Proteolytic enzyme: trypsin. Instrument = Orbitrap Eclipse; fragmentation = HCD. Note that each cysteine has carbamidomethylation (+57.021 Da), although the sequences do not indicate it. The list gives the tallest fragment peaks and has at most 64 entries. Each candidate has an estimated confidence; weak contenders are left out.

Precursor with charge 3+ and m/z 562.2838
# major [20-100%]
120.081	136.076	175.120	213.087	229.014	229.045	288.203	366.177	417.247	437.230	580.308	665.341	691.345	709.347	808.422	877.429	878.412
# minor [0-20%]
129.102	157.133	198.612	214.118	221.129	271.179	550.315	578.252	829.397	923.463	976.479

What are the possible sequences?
{"LWHLDPDVEYEIR": "99%"}

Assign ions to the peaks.
136.076 → imm(Y)
175.120 → y1
213.087 → int DP
271.179 → y2-17
288.203 → y2
366.177 → int HLD
417.247 → y3
437.230 → b3
550.315 → b4
580.308 → y4
665.341 → b5
691.345 → y5-18
709.347 → y5
808.422 → y6
877.429 → b7
976.479 → b8

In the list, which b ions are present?
b3, b4, b5, b7 and b8.

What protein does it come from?
Receptor-type tyrosine-protein phosphatase T (PTPRT, O14522), residues 347 to 359.